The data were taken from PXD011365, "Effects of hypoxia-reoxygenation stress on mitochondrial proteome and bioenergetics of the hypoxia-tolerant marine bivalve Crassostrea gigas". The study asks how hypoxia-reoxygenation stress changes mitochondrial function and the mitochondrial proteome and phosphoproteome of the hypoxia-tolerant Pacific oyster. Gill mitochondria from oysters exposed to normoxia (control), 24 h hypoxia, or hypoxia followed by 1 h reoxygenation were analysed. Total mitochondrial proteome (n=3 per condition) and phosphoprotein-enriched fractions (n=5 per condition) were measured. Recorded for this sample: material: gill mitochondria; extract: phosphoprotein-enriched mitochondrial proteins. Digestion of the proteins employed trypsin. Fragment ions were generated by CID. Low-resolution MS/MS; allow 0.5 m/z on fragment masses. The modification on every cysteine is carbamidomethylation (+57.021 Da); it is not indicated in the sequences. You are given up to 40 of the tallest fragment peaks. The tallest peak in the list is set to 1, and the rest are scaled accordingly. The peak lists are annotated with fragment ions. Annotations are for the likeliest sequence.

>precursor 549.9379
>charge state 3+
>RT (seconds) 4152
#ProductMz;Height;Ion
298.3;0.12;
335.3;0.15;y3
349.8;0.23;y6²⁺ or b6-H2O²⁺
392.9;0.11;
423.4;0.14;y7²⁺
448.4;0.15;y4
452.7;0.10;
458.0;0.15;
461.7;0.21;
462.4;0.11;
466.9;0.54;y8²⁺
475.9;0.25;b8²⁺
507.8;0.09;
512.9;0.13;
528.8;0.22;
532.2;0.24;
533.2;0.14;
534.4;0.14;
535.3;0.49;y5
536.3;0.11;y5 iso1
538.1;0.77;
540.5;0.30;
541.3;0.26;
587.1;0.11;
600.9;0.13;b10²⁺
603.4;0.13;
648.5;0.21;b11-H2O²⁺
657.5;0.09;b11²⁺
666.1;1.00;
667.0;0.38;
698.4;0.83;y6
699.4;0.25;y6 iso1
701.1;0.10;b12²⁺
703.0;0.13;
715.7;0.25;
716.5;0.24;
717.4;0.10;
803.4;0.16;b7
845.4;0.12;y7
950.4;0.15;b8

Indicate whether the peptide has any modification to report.
Nope.

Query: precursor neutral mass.
Taking the proton mass 1.00728 off the m/z and then multiplying by 3 gives 1646.792 Da.

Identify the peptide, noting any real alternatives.
  SKIEEESFYSISTK | probable

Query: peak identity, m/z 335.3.
m/z 335.3 = y3; the last 3 residues (STK), charge 1+.